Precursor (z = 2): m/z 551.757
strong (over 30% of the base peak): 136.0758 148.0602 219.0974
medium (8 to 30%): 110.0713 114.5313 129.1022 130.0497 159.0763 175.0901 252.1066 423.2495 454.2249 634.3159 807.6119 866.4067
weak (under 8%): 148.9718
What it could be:
  DKLNYYSAE 0.90
Modifications: none
Formula: C49H71N11O18
Calculated mass: 1101.4979 Da
Share of listed intensity explained: 75%
Protein match: Thioredoxin (trxA, A0A4P9C9U5)
Residues: 99-107
Species: Eubacterium maltosivorans
Marked peaks: 148.0602 (y(1) +E), 219.0974 (y(2) +A), 634.3159 (b(5)), 130.0497 (y(1)-H2O), 454.2249 (b(4)-NH3), 866.4067 (b(7)-H2O), 159.0763 (SA internal), 136.0758 (imm Y)

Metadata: Derived from Eubacterium maltosivorans. Experimental condition: material: cells; medium: basal medium with 2.5 g/L peptone and 2.5 g/L yeast extract; time: late exponential phase. Digested with trypsin. These are HCD spectra acquired on Orbitrap Exploris 480.